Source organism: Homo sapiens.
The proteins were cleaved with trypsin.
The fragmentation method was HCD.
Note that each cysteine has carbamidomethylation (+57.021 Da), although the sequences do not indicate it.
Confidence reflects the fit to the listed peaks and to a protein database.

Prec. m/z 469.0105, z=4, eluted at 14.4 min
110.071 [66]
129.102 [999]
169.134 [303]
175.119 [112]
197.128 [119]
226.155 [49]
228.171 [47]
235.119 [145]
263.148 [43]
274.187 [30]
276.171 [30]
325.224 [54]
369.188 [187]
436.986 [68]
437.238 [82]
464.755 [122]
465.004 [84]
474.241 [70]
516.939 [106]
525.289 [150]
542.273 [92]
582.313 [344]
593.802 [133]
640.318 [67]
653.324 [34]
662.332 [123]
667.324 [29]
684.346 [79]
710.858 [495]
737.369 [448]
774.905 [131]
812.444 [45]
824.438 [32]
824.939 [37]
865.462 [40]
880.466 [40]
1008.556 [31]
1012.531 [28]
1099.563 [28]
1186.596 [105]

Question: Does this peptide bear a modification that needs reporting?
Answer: No, nothing to report.

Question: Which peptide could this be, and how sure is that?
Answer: KPVKPHSSFKPDNHVR
P(correct): 99%

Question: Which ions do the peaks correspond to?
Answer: 110.071 is H immonium, 169.134 is int. PV-CO, 175.119 is y1, 197.128 is int. PV, 226.155 is b2, 228.171 is int. VK, 235.119 is int. PH, 263.148 is y4++, 274.187 is y2, 276.171 is int. FK, 325.224 is b3, 369.188 is y6++, 436.986 is y15++++, 437.238 is y15++++ iso1, 464.755 is prec-NH3++++, 465.004 is prec-NH3++++ iso1, 474.241 is y12+++, 516.939 is y13+++, 525.289 is y4, 582.313 is y15+++, 593.802 is y10++, 640.318 is y5, 653.324 is y11-H2O++, 662.332 is y11++, 684.346 is int. PHSSFK, 710.858 is y12++, 737.369 is y6, 774.905 is y13++, 824.438 is y14++, 824.939 is y14++ iso1, 865.462 is y7, 1008.556 is b9, 1012.531 is y8, 1099.563 is y9, 1186.596 is y10